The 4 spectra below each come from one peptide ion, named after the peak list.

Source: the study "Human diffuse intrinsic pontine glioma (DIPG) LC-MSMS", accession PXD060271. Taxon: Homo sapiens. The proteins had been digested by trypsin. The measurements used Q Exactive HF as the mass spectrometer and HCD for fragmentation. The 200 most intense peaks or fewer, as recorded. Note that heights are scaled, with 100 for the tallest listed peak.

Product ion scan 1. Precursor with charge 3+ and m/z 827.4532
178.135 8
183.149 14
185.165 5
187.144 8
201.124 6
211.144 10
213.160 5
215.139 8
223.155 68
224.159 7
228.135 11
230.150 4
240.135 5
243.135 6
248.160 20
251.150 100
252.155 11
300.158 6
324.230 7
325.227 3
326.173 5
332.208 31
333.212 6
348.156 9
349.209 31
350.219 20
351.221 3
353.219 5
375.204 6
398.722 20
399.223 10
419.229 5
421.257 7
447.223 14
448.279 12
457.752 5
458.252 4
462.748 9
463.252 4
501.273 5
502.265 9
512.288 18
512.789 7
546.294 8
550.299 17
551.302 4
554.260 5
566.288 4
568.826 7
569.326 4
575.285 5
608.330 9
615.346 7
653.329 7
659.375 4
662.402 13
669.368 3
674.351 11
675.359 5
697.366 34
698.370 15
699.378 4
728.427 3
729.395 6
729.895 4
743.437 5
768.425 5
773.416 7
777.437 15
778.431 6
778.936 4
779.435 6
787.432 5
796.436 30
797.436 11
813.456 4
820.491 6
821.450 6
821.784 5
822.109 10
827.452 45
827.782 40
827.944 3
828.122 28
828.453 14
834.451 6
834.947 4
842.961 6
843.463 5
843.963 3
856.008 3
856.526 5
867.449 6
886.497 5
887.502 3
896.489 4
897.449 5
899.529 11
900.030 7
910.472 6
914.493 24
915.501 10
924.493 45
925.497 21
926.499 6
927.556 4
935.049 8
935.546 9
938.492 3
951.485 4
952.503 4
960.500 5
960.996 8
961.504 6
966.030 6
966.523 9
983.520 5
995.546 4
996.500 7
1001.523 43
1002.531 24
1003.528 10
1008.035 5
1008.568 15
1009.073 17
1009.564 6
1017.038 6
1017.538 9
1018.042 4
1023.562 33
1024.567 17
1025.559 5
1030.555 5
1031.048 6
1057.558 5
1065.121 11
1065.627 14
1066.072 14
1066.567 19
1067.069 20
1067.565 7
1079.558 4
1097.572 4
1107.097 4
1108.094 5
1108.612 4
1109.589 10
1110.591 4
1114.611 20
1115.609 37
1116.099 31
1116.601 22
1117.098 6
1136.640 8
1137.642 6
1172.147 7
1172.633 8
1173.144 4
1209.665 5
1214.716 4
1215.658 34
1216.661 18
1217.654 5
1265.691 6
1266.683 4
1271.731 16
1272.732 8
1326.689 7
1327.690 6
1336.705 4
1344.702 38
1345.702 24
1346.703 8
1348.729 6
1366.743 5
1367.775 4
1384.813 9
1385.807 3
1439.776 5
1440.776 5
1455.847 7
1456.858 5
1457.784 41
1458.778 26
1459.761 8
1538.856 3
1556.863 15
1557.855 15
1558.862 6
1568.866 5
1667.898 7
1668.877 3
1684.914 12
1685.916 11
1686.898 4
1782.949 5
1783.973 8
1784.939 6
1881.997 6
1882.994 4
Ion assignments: 251.150 [b2], 223.155 [a2], 924.493 [b8], 827.452 [precursor 3+], 1001.523 [y9], 1457.784 [y13], 827.782 [precursor 3+ 13C], 1344.702 [y12], 1115.609 [y20 2+], 1215.658 [y11], 697.366 [b6], 1023.562 [b9], 349.209 [y3], 332.208 [b3-H2O], 796.436 [b7], 828.122 [precursor 3+ 13C2], 1458.778 [y13 13C], 1002.531 [y9 13C], 1345.702 [y12 13C], 914.493 [y8], 925.497 [b8 13C], 350.219 [b3], 248.160 [y2], 1067.069 [y19 2+ 13C2], 398.722 [b7 2+], 1114.611 [y10], 1066.567 [y19 2+ 13C], 512.288 [b9 2+], 1216.661 [y11 13C], 550.299 [b5], 1024.567 [b9 13C], 698.370 [b6 13C], 777.437 [y7], 1557.855 [y14 13C], 1556.863 [y14], 1066.072 [y19 2+], 828.453 [precursor 3+ 13C3], 447.223 [int(VAEF)], 662.402 [y6], 448.279 [y4], 1684.914 [y15], 1685.916 [y15 13C], 252.155 [b2 13C], 228.135 [int(VQ)], 797.436 [b7 13C], 1003.528 [y9 13C2], 915.501 [y8 13C], 399.223 [b7 2+ 13C], 1017.538 [b18 2+ 13C], 348.156 [int(AEF)], 608.330 [y11 2+], 462.748 [b8 2+], 966.523 [y17 2+ 13C], 960.996 [b17 2+ 13C], 1783.973 [y16], 187.144 [int(TL-CO)], 215.139 [int(TL)], 1136.640 [b10], 1346.703 [y12 13C2], 512.789 [b9 2+ 13C], 1067.565 [y19 2+ 13C3], 224.159 [a2 13C], 1667.898 [y15-NH3], 421.257 [b4], 1326.689 [y12-H2O], 1172.147 [y21 2+], 568.826 [b10 2+], 201.124 [int(LS)], 926.499 [b8 13C2], 1031.048 [y18 2+ 13C], 834.451 [y15-NH3 2+], 375.204 [int(FVQ)], 966.030 [y17 2+], 1017.038 [b18 2+], 1137.642 [b10 13C], 300.158 [int(VAE)], 333.212 [b3-H2O 13C], 842.961 [y15 2+], 1265.691 [b11], 1327.690 [y12-H2O 13C], 1348.729 [b12-H2O], 821.450 [precursor-H2O 3+], 1558.862 [y14 13C2], 243.135 [int(LE)], 729.395 [y13 2+], 961.504 [b17 2+ 13C2], 185.165 [int(LV-CO)], 213.160 [int(LV)], 1440.776 [y13-H2O 13C], 1439.776 [y13-H2O], 501.273 [y9 2+], 960.500 [b17 2+], 1057.558 [b19-H2O 2+], 983.520 [y9-H2O], 843.463 [y15 2+ 13C], 457.752 [y8 2+], 821.784 [precursor-H2O 3+ 13C], 1108.094 [b20-H2O 2+], 1366.743 [b12], 1008.035 [b18-H2O 2+], 1030.555 [y18 2+], 1686.898 [b15-NH3], 458.252 [y8 2+ 13C], 230.150 [y2-H2O], 463.252 [b8 2+ 13C], 896.489 [y8-H2O], 729.895 [y13 2+ 13C], 1107.097 [y20-NH3 2+], 1018.042 [b18 2+ 13C2], 951.485 [b17-H2O 2+], 699.378 [b6 13C2], 551.302 [b5 13C], 834.947 [y15-NH3 2+ 13C], 569.326 [b10 2+ 13C], 351.221 [b3 13C], 669.368 [a6], 843.963 [y15 2+ 13C2], 1538.856 [y14-H2O]
Interpretation: HLVAEFVQVLETLSHDTLVTTK
Probability correct: 0.99
Calculated monoisotopic mass: 2479.3322 Da
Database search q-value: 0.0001
Protein: CCAAT/enhancer-binding protein zeta (CEBPZ, Q03701)
Species: Homo sapiens
Order not shown by the fragments: T21-K22

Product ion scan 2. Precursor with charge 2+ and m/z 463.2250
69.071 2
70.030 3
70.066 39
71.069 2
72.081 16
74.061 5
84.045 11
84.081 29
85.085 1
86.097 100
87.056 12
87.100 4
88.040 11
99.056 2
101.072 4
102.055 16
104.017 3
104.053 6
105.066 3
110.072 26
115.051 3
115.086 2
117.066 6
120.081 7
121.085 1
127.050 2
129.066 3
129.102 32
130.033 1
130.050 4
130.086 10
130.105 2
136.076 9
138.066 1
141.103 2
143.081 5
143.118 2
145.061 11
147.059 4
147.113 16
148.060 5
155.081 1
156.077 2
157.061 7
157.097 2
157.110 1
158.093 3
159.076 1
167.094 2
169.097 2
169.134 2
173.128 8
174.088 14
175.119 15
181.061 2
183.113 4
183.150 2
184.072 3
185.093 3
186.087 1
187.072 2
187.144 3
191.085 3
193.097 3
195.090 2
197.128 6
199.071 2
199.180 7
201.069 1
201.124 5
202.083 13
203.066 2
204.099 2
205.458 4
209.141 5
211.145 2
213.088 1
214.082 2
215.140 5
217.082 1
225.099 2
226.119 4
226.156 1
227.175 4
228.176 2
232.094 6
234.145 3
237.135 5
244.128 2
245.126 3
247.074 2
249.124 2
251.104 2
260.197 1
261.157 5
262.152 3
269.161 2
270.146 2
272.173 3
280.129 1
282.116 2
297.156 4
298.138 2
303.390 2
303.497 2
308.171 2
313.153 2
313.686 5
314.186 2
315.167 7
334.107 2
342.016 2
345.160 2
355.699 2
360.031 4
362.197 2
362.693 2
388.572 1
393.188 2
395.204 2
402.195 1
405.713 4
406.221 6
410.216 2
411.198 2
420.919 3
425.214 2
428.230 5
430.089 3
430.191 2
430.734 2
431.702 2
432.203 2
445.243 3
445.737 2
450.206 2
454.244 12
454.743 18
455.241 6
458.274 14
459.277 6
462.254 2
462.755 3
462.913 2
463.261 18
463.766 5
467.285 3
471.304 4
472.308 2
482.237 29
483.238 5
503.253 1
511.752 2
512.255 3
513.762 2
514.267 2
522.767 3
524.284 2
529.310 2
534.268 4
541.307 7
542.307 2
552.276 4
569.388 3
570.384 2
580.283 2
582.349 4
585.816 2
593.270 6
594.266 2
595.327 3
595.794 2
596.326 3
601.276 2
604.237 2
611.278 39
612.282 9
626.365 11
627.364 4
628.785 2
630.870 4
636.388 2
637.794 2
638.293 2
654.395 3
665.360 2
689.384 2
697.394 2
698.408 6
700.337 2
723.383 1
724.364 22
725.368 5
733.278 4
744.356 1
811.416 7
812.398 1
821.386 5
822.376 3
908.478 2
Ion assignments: 86.097 [imm. L/I], 611.278 [y5], 482.237 [y4], 724.364 [y6], 102.055 [imm. E], 175.119 [y1], 174.088 [a2], 202.083 [b2], 87.056 [a1], 84.045 [imm. E-H2O], 136.076 [imm. Y], 612.282 [y5 13C], 315.167 [b3], 593.270 [y5-H2O], 483.238 [y4 13C], 725.368 [y6 13C], 297.156 [b3-H2O], 87.100 [imm. L/I 13C], 184.072 [b2-H2O], 262.152 [y2], 245.126 [y2-NH3], 158.093 [y1-NH3], 298.138 [b3-NH3], 425.214 [y3], 157.110 [y1-H2O]
Interpretation: NSLEGYSR
Probability correct: 0.98
Calculated monoisotopic mass: 924.4301 Da
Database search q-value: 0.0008
Protein: Putative RNA-binding protein 15B (RBM15B, Q8NDT2)
Species: Homo sapiens
Order not shown by the fragments: N1-S2

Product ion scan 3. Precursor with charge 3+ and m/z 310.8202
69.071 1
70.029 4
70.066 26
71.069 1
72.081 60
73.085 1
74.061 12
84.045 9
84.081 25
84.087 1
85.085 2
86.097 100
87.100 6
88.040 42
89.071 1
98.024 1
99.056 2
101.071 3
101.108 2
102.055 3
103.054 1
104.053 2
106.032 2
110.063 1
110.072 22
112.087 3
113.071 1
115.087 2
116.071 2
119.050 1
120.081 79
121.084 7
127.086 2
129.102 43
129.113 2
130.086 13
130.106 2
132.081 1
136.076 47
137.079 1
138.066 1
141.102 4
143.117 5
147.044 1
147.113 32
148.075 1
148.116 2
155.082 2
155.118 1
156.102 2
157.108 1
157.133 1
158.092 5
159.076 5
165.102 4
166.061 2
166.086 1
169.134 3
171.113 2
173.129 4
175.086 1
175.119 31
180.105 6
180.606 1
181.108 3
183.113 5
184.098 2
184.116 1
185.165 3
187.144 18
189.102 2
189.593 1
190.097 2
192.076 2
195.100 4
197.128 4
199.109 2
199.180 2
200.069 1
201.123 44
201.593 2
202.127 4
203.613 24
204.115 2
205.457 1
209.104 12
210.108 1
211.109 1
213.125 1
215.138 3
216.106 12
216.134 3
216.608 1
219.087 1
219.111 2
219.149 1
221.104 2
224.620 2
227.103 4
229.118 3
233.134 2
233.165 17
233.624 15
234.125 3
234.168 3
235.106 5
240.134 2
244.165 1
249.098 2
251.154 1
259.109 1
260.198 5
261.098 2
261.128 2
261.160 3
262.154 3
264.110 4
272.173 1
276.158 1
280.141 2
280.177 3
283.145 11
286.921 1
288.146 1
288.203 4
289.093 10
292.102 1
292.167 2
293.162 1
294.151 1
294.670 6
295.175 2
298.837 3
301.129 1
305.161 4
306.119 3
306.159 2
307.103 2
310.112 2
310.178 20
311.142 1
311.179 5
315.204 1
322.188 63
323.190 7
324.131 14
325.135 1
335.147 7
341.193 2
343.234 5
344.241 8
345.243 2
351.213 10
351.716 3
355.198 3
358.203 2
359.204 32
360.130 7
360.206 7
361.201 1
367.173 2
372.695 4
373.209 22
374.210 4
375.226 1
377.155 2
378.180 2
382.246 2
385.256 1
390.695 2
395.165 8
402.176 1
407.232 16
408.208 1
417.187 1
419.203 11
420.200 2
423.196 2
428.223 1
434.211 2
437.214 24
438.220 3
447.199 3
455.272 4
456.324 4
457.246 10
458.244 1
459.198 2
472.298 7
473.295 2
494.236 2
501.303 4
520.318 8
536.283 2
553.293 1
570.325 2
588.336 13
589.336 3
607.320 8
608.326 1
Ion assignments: 120.081 [imm. F], 322.188 [y2], 72.081 [imm. V], 88.040 [a1], 175.119 [y1], 437.214 [y3], 110.072 [imm. H], 324.131 [b3], 419.203 [y3-H2O], 395.165 [b4], 607.320 [y5], 323.190 [y2 13C], 121.084 [imm. F 13C], 158.092 [y1-NH3], 159.076 [a2], 372.695 [y6 2+], 305.161 [y2-NH3], 438.220 [y3 13C], 306.119 [b3-H2O], 112.087 [imm. R-NH3], 494.236 [b5], 280.141 [int(AHA)], 536.283 [y4], 129.113 [imm. R], 219.111 [y3 2+], 377.155 [b4-H2O], 423.196 [int(HAVD)], 367.173 [a4], 408.208 [y7 2+], 608.326 [y5 13C], 73.085 [imm. V 13C], 325.135 [b3 13C], 157.108 [y1-H2O]
Interpretation: DAHAVDFR
Probability correct: 0.99
Calculated monoisotopic mass: 929.4355 Da
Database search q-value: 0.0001
Protein: RNA-binding protein 6 (RBM6, P78332)
Species: Homo sapiens
Order not shown by the fragments: none

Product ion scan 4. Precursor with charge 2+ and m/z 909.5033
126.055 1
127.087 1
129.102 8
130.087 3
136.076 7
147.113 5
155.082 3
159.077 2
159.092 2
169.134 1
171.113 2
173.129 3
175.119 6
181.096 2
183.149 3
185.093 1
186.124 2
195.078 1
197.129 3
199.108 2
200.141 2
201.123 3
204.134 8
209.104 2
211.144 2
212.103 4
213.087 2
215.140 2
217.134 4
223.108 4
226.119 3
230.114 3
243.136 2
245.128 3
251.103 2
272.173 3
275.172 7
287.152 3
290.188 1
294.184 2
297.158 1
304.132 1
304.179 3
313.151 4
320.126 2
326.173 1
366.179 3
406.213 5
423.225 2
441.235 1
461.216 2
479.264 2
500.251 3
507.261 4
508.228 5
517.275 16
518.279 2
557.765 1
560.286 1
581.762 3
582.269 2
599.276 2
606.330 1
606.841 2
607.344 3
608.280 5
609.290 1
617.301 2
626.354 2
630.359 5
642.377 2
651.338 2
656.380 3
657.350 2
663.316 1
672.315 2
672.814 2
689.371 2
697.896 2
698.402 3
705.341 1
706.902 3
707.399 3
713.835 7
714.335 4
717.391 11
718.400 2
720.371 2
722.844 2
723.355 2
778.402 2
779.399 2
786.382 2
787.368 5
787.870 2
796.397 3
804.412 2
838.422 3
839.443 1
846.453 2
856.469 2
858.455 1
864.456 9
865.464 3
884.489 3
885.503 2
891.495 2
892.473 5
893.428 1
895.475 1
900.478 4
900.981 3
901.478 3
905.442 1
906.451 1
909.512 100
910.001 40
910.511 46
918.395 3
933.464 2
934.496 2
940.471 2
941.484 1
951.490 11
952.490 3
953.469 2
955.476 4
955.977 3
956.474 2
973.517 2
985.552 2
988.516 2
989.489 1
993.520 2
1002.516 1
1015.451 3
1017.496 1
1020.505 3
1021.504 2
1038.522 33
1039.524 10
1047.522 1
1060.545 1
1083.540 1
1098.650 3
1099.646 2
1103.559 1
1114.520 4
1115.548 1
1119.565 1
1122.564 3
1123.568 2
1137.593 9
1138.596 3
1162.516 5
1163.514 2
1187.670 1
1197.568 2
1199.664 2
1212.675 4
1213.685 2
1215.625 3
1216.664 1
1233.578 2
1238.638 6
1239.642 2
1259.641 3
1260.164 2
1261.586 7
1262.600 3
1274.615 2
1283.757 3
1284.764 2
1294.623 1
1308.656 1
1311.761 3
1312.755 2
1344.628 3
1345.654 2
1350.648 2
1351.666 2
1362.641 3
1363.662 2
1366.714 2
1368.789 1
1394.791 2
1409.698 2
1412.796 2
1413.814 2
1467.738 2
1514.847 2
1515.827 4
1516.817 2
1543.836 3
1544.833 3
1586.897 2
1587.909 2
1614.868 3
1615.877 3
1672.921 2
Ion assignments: 129.102 [y1-H2O], 204.134 [y2], 275.172 [y3], 147.113 [y1], 406.213 [y4], 507.261 [y5], 1212.675 [b10], 130.087 [y1-NH3], 287.152 [b2-NH3], 1311.761 [b11], 706.902 [b12 2+], 1615.877 [b14 13C], 1543.836 [b13], 698.402 [b12-H2O 2+ 13C], 304.179 [b2], 607.344 [b10 2+ 13C], 1283.757 [a11], 884.489 [b7], 707.399 [b12 2+ 13C], 1614.868 [b14], 1098.650 [b9], 1544.833 [b13 13C], 656.380 [b11 2+], 1312.755 [b11 13C], 1213.685 [b10 13C], 606.841 [b10 2+], 697.896 [b12-H2O 2+], 1412.796 [b12], 186.124 [y2-H2O], 720.371 [y7], 1099.646 [b9 13C], 1514.847 [y14], 985.552 [b8], 1394.791 [b12-H2O], 934.496 [y9], 642.377 [b5], 1284.764 [a11 13C], 606.330 [y6]
Interpretation: FRPLQLETINVTMAGK
Probability correct: 0.99
Calculated monoisotopic mass: 1816.9869 Da
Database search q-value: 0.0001
Protein: ATP-dependent DNA helicase Q1 (RECQL, P46063)
Species: Homo sapiens
Order not shown by the fragments: F1-R2, P3-Q5, L6-E7